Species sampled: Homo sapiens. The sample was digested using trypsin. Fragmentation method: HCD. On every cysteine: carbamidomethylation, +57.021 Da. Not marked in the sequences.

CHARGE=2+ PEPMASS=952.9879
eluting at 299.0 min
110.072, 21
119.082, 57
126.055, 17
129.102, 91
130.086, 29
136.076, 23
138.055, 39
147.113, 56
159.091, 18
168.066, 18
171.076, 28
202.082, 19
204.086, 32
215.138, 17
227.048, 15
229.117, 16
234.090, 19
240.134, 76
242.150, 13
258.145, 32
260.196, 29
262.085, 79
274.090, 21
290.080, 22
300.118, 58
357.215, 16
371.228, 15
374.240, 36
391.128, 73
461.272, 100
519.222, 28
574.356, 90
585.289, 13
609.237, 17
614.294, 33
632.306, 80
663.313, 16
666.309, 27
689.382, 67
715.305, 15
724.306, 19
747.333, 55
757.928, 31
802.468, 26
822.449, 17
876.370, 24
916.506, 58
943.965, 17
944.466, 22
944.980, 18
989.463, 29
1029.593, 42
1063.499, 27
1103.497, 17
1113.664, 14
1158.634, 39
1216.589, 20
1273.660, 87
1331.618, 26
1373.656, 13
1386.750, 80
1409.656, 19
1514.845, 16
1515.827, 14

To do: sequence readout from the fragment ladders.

Precursor at m/z 952.9879 and 2+, hence neutral mass 1903.961 Da.

y ions, from the C-terminus, starting at water plus a proton (19.018):
y1 147.113: +128.095 = K
y2 260.196: +113.083 = L/I
y3 374.240: +114.044 = N
y4 461.272: +87.032 = S
y5 574.356: +113.084 = L/I
y6 689.382: +115.026 = D
y7 802.468: +113.086 = L/I
y8 916.506: +114.038 = N
y9 1029.593: +113.087 = L/I
y10 1158.634: +129.041 = E
y11 1273.660: +115.026 = D
y12 1386.750: +113.090 = L/I
y13 1514.845: +128.095 = K
Step from the final y ion to the whole peptide (MH+): 390.12 = a stretch of undetermined residues

The b ladder begins at 1.007 (a proton) and is read from the N-terminus:
b2 262.085: +261.078 = possibly C(+57.02) + T, or M(+15.99) + N (order not shown)
b3 391.128: +129.043 = E
b4 519.222: +128.094 = K
b5 632.306: +113.084 = L/I
b6 747.333: +115.027 = D
b7 876.370: +129.037 = E
b8 989.463: +113.093 = L/I
b9 1103.497: +114.034 = N
b10 1216.589: +113.092 = L/I
b11 1331.618: +115.029 = D

Combined: [gap 261.078]EKLDELNLDLSNLK. These steps give only the mass of each gap. L stands for leucine or isoleucine, which have the same mass.

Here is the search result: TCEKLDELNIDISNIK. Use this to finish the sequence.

- TC(cam): calculated 261.078, observed 261.078
Peptide mass: 1903.956 Da (calculated).

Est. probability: 99%
Peak labels: y1 = 147.113, y2 = 260.196, y3 = 374.240, y4 = 461.272, y5 = 574.356, y6 = 689.382, y7 = 802.468, y8 = 916.506, y9 = 1029.593, y10 = 1158.634, y11 = 1273.660, y12 = 1386.750, y13 = 1514.845, y13^2+ = 757.928, y14^2+ = 822.449, b2 = 262.085, b3 = 391.128, b4 = 519.222, b5 = 632.306, b6 = 747.333, b7 = 876.370, b8 = 989.463, b9 = 1103.497, b10 = 1216.589, b11 = 1331.618, b11^2+ = 666.309, y1-H2O = 129.102, y1-NH3 = 130.086, y3-NH3 = 357.215, b5-H2O = 614.294, a2 = 234.090, precursor-NH3^2+ = 944.466, internal SN = 202.082, internal LD = 229.117, internal EK-H2O = 240.134, internal EK = 258.145, internal CE = 290.080, internal EKL = 371.228